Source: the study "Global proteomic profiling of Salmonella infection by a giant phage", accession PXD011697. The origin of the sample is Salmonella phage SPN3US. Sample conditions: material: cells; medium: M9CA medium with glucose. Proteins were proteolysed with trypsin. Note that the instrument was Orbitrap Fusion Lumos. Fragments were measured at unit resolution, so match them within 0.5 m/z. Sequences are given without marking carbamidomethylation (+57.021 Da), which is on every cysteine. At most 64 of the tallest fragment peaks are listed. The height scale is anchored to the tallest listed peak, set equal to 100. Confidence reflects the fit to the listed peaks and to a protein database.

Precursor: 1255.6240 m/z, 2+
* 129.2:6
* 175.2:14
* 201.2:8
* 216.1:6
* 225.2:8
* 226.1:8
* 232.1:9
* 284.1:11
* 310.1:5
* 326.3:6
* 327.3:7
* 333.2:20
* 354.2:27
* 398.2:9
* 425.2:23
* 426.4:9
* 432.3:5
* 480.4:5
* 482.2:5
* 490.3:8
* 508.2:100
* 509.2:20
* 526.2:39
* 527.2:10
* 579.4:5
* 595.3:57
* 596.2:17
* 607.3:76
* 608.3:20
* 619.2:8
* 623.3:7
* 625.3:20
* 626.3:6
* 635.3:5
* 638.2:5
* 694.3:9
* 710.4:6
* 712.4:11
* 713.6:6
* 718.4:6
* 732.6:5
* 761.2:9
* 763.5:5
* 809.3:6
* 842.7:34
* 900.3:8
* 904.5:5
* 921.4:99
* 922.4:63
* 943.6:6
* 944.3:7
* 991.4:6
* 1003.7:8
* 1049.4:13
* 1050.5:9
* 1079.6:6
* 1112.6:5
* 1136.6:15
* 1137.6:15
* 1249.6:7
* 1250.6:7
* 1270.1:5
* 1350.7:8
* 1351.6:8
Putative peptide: (-17.03)-QLEATVSDYGLTLSKPNDYVTGR (near certain, 99%)
Modified residues: cyclisation to pyroglutamate on the N-terminus; Molecular formula: C110H172N28O39; Monoisotopic mass: 2509.2336 Da; Precursor error: -0.1 ppm; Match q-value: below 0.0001; Protein: Putative virion structural protein 2 (SPN3US_0048, G5DEE1); Location: 387-409; Residues whose order the peaks leave open: Q1-L2, P16-N17
Peak identities: 175.2 is y1 +R | 232.1 is y2 +G | 333.2 is y3 +T | 432.3 is y4 +V | 595.3 is y5 +Y | 710.4 is y6 +D | 921.4 is y8 +PN | 1049.4 is y9 +K | 1136.6 is y10 +S | 1249.6 is y11 +L | 1350.7 is y12 +T | 732.6 is y13 2+ +L | 761.2 is y14 2+ +G | 842.7 is y15 2+ +Y | 943.6 is y17 2+ +SD | 225.2 is b2 +(-17.03)-QL | 354.2 is b3 +E | 425.2 is b4 +A | 526.2 is b5 +T | 625.3 is b6 +V | 712.4 is b7 +S | 904.5 is y8-NH3 | 508.2 is b5-H2O | 607.3 is b6-H2O | 694.3 is b7-H2O | 809.3 is b8-H2O | 326.3 is a3 | 426.4 is b4 M+1 | 527.2 is b5 M+1 | 596.2 is y5 M+1 | 626.3 is b6 M+1 | 922.4 is y8 M+1 | 1050.5 is y9 M+1 | 1351.6 is y12 M+1